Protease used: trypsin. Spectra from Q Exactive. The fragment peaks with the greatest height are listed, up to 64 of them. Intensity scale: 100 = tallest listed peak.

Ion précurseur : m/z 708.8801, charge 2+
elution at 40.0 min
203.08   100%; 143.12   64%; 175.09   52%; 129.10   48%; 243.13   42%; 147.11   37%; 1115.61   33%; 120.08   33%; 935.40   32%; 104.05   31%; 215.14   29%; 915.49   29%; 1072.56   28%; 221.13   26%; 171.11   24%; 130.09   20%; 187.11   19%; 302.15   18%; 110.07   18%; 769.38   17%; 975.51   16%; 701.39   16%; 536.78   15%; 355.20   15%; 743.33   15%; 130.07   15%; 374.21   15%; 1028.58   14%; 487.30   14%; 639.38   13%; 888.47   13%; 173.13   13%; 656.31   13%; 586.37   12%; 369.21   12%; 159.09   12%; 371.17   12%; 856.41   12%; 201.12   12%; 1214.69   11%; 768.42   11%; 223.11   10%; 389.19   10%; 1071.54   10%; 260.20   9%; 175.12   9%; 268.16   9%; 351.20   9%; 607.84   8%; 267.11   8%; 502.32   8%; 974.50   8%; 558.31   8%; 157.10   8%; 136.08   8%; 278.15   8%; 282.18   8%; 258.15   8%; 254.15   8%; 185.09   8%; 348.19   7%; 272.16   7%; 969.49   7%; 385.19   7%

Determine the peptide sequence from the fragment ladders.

The neutral mass of the precursor (m/z 708.8801, 2+) is 1415.746 Da.

With water plus a proton (19.018) as the starting point, the y ladder from the C-terminus reads:
y1 147.11: +128.09 = K
y2 260.20: +113.09 = L/I
y4 502.32: +242.12 = a gap that may be E + L/I, or K + N, or N + Q (this step gives no order)
y5 639.38: +137.06 = H
y6 768.42: +129.04 = E
y7 915.49: +147.07 = F
y8 1028.58: +113.09 = L/I
y9 1115.61: +87.03 = S
Step from the last y ion to MH+: 301.14 = a gap (residues unknown)

b ions in order from the N-terminus, measured from a proton (1.007):
b2 203.08: +202.07 = a gap that may be A + M, or C + V, or D + S (this step gives no order)
b3 302.15: +99.07 = V
b4 389.19: +87.04 = S

These singly charged ions give only part of the sequence: [gap 202.07]VSLFEH[gap 242.12]LK. L is written for L/I.

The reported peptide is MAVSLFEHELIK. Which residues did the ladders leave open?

202.07 = MA (calculated 202.078)
242.12 = EL (calculated 242.127)
Calculated mass 1415.748 Da; observed 1415.746 Da.

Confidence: 99%
Peak assignments:
104.05	imm(M)
110.07	imm(H)
120.08	imm(F)
129.10	y1-H2O
130.09	y1-NH3
143.12	int(AV-CO)
147.11	y1
171.11	int(AV)
173.13	int(SL-CO)
175.09	a2
187.11	int(VS)
201.12	int(SL)
203.08	b2
215.14	int(EL-CO)
243.13	int(EL)
258.15	int(AVS)
260.20	y2
267.11	int(EH)
302.15	b3
348.19	int(SLF)
371.17	b4-H2O
389.19	b4
502.32	y4
558.31	y9++
607.84	y10++
639.38	y5
768.42	y6
915.49	y7
1028.58	y8
1115.61	y9